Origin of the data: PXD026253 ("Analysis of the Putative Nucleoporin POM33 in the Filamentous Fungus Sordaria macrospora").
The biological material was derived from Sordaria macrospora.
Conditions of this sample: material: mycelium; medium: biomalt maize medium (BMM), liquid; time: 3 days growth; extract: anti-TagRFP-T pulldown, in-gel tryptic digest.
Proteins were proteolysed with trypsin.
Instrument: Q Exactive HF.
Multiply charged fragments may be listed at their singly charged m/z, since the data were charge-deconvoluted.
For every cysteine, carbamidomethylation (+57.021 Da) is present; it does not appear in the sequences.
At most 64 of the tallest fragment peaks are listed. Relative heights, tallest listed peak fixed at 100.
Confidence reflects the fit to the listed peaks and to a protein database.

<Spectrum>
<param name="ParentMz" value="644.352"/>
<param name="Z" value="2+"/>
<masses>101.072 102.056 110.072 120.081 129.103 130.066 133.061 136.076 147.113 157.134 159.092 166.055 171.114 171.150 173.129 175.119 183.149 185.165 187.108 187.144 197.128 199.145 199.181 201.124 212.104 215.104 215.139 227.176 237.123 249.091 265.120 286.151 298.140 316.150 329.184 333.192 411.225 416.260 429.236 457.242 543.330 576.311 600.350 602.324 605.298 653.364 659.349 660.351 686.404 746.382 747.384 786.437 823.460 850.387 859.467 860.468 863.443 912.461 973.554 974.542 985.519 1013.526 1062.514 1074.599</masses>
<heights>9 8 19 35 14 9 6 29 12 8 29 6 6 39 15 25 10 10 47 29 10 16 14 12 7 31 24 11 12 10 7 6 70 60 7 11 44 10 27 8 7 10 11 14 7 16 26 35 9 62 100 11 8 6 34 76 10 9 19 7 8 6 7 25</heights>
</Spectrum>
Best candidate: DVTLLSGGELQR
Confidence: 0.90
Also possible: none
Formula: C54H94N16O20
Share of listed intensity explained: 37%
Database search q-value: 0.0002
Source protein: ABC transporter domain-containing protein (SMACR_02792, A0A8S8ZVH1)
Location: 118-129
Taxon: Sordaria macrospora
Residues whose order the peaks leave open: D1-V2, G8-E9
Assignments:
ion	m/z
imm Q	101.072
imm E	102.056
y1	175.119
a2	187.108
b2	215.104
y2-NH3	286.151
b3-H2O	298.140
b3	316.150
b4-H2O	411.225
y3	416.260
b4	429.236
y5	602.324
y6	659.349
y7	746.382
y8	859.467
b10	985.519